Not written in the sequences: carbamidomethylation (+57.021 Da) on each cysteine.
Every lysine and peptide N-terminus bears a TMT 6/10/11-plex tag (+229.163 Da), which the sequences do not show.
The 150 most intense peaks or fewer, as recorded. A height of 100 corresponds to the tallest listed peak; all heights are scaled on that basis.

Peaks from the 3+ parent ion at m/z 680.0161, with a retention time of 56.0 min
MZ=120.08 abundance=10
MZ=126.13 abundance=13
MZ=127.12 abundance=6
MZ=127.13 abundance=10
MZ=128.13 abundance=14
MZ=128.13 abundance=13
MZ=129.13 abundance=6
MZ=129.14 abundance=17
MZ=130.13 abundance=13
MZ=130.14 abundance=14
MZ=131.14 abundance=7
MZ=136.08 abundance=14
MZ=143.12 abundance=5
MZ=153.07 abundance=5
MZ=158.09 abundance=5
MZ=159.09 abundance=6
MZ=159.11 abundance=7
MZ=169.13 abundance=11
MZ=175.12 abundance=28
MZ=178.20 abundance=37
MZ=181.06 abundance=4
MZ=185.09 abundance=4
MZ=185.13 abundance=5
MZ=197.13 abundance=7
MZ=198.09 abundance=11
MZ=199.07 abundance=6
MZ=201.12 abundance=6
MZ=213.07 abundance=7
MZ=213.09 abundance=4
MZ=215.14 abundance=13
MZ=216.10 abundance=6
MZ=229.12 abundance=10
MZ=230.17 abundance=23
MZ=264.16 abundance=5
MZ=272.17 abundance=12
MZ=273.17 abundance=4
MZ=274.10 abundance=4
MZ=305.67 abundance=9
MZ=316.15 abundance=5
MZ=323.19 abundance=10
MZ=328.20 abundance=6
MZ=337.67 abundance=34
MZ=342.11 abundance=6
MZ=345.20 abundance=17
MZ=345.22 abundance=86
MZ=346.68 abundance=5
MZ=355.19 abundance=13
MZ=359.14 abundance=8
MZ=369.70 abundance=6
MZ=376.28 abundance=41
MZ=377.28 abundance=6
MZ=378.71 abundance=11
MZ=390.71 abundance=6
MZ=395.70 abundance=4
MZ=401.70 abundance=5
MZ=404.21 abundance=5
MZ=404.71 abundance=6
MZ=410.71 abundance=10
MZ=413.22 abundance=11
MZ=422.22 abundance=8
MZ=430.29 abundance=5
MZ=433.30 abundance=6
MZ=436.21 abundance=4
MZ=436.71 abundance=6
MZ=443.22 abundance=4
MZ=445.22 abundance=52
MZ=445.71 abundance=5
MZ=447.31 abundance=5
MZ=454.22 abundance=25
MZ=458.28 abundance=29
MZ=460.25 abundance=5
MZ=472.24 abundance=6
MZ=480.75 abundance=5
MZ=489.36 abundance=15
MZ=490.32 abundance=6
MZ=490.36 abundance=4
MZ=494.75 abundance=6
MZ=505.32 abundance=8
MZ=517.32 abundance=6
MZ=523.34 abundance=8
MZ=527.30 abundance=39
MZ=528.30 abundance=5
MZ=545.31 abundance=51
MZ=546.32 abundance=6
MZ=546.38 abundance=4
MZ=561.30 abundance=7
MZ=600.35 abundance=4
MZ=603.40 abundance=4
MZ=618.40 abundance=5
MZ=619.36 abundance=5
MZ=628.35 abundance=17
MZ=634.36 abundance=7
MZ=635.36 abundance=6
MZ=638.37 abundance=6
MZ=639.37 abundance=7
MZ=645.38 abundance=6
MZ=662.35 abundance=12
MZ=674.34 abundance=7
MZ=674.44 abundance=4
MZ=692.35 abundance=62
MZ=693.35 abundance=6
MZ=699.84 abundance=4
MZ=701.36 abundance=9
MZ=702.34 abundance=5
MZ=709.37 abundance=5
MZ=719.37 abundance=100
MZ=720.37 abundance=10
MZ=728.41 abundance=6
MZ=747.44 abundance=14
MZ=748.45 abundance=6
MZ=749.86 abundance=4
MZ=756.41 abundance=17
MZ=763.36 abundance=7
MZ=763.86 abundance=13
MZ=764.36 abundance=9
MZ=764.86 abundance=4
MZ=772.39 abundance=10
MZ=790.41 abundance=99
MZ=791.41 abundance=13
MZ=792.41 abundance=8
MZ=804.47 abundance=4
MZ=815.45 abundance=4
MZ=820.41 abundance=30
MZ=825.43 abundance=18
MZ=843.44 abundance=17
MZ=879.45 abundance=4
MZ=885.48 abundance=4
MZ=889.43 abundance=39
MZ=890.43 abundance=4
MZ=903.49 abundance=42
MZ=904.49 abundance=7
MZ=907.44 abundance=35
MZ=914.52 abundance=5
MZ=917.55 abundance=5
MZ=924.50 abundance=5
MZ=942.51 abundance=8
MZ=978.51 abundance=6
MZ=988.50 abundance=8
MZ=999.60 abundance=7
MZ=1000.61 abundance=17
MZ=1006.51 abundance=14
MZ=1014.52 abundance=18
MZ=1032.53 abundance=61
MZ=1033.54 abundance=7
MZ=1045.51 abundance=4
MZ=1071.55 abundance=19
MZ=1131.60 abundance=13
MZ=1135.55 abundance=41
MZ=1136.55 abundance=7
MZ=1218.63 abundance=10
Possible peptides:
* DLSM(+15.99)QSVEIAGTTDGIR (confidence 99%)
Molecular formula: C81[13C]4H145N22[15N]O32S; Mass error: +0.7 ppm; Matched intensity: 63%; Bond coverage: 15 of 16; Termini: one end was not made by the enzyme
Annotation: y7 719.37; y8 790.41; y3 345.22; b4 692.35; y10 1032.53; b3 545.31; y9 903.49; b8 1135.55; b6-H2O 889.43; b3-H2O 527.30; b6 907.44; b5 820.41; b2 458.28; y1 175.12; cleaved tag 230.17; b8-CH4SO 1071.55; y10-H2O 1014.52; tag reporter 129.14; b5-CH4SO 756.41; b6-CH4SO 843.44; b1 345.20; b4-CH4SO 628.35; tag reporter 130.14; b7 1006.51; tag reporter 128.13; tag reporter 126.13; y11 1131.60; tag reporter 130.13; y8 M+1 791.41; tag reporter 128.13; y6 662.35; QS-H2O internal 198.09; tag reporter 127.13; y7 M+1 720.37; y12 1218.63; y8-H2O 772.39; VE internal 229.12; y7-H2O 701.36; a5 792.41; b7-CH4SO 942.51; b7-H2O 988.50; b8 M+1 1136.55; y9 M+1 904.49; tag reporter 131.14; y10 M+1 1033.54; y5 561.30; p-NH3^3 674.34; a3 517.32; QS internal 216.10; LS internal 201.12; tag reporter 127.12; b4 M+1 693.35; tag reporter 129.13; y3-NH3 328.20; b3 M+1 546.32; a7 978.51; a2 430.29; SVE internal 316.15; y1-NH3 158.09; y4 460.25; b3-H2O M+1 528.30; IA internal 185.13; y7-NH3 702.34; TDG internal 274.10; a6 879.45; y4-NH3 443.22; b6-H2O M+1 890.43; y9-H2O 885.48

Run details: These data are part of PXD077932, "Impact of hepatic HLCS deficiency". The sample was taken from Mus musculus. The sample: run type: fraction series; material: liver; genotype: Hlcs floxed; time: 24 h fasted; tmt mix: eGFP-injected control and iCre-injected Hlcs liver knockout; fraction: 20. The digesting enzyme was trypsin. Fragmentation by HCD; spectra measured on Orbitrap Fusion Lumos.